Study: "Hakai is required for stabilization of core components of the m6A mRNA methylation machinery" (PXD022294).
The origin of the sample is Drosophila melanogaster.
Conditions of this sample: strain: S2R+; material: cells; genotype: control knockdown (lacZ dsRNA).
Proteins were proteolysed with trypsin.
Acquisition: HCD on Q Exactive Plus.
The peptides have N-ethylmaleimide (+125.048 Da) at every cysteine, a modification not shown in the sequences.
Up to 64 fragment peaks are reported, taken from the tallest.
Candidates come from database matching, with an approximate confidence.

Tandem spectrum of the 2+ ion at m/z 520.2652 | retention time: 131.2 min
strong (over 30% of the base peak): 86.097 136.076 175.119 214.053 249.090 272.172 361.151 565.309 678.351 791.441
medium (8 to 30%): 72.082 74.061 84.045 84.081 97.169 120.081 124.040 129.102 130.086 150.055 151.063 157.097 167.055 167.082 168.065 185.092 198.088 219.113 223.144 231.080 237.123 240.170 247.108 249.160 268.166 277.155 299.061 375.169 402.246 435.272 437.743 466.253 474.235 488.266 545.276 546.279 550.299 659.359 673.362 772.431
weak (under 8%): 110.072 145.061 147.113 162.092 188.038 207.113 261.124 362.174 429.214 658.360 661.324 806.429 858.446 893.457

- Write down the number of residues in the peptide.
  Number of residues: 8.

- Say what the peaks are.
  175.12 is y1 +R, 435.27 is y3 +FL, 550.30 is y4 +D, 678.35 is y5 +Q, 791.44 is y6 +L, 249.09 is b2 +TM[+15.9949], 362.17 is b3 +L, 185.09 is b2-CH4SO, 231.08 is b2-H2O, 74.06 is a1, 488.27 is prec-CH4SO²⁺, 84.05 is imm(Q-NH3), 86.10 is imm(L/I), 120.08 is imm(F)

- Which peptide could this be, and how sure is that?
  1. TM[+15.9949]LQDFLR - confident